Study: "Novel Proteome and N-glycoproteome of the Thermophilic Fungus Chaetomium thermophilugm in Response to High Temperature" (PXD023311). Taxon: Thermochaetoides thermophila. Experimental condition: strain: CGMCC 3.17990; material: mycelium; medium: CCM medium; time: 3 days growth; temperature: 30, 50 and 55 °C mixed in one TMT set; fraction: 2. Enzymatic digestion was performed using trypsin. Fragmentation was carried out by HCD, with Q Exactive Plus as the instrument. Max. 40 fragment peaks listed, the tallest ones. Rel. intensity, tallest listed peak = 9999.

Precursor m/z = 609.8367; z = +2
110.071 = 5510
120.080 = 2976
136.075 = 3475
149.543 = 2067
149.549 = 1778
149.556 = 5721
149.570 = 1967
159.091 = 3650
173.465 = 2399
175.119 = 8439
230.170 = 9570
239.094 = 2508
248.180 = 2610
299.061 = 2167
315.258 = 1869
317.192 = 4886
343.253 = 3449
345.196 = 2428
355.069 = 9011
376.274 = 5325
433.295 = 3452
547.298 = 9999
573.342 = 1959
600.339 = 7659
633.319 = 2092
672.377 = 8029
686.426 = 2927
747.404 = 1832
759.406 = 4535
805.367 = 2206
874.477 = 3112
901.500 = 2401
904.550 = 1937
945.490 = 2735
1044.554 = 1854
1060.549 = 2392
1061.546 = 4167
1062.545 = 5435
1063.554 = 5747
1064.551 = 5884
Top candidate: [TMT6plex]-N[Deamidated]VLDSWVR (prob. 98%)
Chemical formula: C52[13C]4H88N13[15N]O16
Theoretical neutral mass: 1217.6607 Da
Precursor error: -1.5 ppm
Intensity explained: 34%
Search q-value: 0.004
Source protein: ATP synthase subunit 4 (CTHT_0003360, G0RZL3)
Protein's organism: Chaetomium thermophilum
Neutral mass: 1217.659 Da
Order not fixed by the main ion series: V2-D4
Labelled peaks: y1 +R = 175.119; y4 +SWV = 547.298; y7 +VLD = 874.477; b1 +[TMT6plex]-N[Deamidated] = 345.196; b4 +VLD = 672.377; b5 +S = 759.406; b6 +W = 945.490; b7 +V = 1044.554; W immonium = 159.091; tag ion = 230.170